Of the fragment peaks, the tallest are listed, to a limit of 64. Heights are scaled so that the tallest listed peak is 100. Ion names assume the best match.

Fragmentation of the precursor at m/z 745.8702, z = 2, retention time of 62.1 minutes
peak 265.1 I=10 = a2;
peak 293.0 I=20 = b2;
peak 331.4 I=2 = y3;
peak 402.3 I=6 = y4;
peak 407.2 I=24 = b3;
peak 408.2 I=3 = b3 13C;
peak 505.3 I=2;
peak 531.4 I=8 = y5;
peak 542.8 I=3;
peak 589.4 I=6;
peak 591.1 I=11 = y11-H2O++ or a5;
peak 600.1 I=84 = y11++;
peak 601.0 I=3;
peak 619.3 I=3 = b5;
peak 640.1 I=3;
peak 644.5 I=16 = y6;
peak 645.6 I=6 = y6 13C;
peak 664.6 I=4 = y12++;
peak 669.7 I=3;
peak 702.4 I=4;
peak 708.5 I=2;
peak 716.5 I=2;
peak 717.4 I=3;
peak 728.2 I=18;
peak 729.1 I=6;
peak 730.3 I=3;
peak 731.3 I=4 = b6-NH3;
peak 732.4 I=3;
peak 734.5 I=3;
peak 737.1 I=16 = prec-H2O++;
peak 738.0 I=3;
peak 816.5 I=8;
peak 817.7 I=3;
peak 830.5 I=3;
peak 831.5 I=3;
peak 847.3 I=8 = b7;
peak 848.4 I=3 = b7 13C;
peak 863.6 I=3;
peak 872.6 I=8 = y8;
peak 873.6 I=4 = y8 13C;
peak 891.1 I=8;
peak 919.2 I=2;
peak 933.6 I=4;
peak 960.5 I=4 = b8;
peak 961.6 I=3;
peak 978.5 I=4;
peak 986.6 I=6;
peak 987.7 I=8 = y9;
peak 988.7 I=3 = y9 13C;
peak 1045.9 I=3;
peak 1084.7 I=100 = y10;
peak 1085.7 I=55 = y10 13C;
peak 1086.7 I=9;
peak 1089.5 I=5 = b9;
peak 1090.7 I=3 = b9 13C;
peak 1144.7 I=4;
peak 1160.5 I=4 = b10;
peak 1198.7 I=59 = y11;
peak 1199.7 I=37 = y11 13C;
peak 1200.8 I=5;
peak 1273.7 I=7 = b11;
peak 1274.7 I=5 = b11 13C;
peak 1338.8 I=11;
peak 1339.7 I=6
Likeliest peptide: YENPDEVLEAIAK
ID confidence: secure
Also possible: none
Molecular formula: C66H103N15O24
Monoisotopic mass: 1489.7300 Da
Intensity explained: 78%
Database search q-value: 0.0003
Precursor neutral mass: 1489.726 Da
Residues the ladder does not order: E6-V7, A12-K13

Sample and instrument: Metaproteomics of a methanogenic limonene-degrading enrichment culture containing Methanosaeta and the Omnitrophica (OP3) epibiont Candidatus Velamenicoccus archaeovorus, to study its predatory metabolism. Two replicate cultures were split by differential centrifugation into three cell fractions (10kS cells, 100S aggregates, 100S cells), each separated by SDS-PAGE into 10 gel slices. Experimental condition: run type: fraction series; organism: Methanosaeta and Candidatus Velamenicoccus archaeovorus (enrichment culture); material: cells; medium: methanogenic medium with limonene as carbon source; fraction: gel slice 10. The proteins underwent trypsin digestion. The instrument in this experiment was LTQ Orbitrap Velos; ions were fragmented by CID. Fragments were measured at unit resolution, so match them within 0.5 m/z.